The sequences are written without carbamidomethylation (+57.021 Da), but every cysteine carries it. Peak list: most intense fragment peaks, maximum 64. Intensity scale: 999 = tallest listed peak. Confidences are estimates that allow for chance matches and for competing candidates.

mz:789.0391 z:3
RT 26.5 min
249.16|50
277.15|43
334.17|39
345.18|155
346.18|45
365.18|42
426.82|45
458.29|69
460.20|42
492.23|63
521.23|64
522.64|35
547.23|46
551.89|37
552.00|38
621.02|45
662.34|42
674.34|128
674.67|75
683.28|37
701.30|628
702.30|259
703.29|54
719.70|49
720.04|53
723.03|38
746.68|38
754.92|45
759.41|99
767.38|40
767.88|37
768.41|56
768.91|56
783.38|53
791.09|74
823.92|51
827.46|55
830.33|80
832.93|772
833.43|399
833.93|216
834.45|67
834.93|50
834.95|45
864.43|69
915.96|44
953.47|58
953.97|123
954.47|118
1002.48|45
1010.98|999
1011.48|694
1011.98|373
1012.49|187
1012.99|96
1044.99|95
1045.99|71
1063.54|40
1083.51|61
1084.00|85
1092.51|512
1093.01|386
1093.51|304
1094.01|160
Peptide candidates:
1. FETSALKEEATKSIEPGSDYY [high]
Chemical formula: C105H157N23O39
Calculated monoisotopic mass: 2364.1009 Da
Precursor error: -2.3 ppm
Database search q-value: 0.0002
Protein match: Microtubule-associated protein 2 (MAP2, P11137)
Location: 573-593
Measured neutral mass: 2364.095 Da
Residues whose order the peaks leave open: F1-E2, T3-I14, P16-G17
Peak annotations: 345.18 [y2]; 460.20 [y3]; 547.23 [y4]; 701.30 [y6]; 830.33 [y7]; 1044.99 [y19++]; 277.15 [b2]; 768.41 [b14++]; 832.93 [b15++]; 953.97 [b18++]; 1010.98 [b19++]; 674.34 [b19+++]; 1092.51 [b20++]; 683.28 [y6-H2O]; 249.16 [a2]; 759.41 [b7-H2O or b14-H2O++]; 1084.00 [b20-NH3++ or b20-H2O++]; 702.30 [y6 iso1]

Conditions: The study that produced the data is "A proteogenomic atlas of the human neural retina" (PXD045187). Species sampled: Homo sapiens. Recorded for this sample: material: neural retina; clinical group: healthy (no visual impairment). The proteins underwent chymotrypsin digestion. Acquired on timsTOF Pro 2. MS2 resolution: low (0.5 m/z tolerance).